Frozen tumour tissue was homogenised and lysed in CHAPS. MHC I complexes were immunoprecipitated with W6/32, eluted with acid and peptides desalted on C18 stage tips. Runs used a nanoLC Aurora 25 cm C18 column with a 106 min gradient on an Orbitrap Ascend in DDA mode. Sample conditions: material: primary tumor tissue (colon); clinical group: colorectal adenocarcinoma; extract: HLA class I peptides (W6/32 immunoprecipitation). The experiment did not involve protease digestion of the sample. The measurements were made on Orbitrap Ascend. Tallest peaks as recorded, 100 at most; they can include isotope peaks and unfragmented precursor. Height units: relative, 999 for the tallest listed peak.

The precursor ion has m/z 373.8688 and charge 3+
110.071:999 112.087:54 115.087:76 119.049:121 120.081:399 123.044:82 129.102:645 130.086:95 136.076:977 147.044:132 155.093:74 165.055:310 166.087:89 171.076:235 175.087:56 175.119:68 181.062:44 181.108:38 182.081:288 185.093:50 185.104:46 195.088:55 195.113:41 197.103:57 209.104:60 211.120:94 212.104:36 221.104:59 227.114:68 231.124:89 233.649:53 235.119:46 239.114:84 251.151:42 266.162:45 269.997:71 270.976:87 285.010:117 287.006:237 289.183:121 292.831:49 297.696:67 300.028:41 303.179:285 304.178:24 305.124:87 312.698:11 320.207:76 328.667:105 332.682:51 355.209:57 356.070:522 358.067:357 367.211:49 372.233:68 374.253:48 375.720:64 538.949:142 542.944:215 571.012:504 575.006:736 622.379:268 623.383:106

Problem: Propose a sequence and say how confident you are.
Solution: KSRIHQSTY (0.98)

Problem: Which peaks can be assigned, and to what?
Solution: 110.071 = H immonium; 112.087 = R-NH3 immonium; 136.076 = Y immonium; 182.081 = y1+; 303.179 = b5-NH3++; 355.209 = b3-NH3+; 367.211 = b6-NH3++; 372.233 = b3+; 375.720 = b6++; 622.379 = b5+; 623.383 = b5+ M+1

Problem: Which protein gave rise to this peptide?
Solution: Protein HIRA (HIRA, P54198), residues 371 to 379.

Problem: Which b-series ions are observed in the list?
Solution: b3, b5 and b6.

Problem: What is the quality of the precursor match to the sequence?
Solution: With a calculated m/z of 373.8684, the error comes to +1.2 ppm.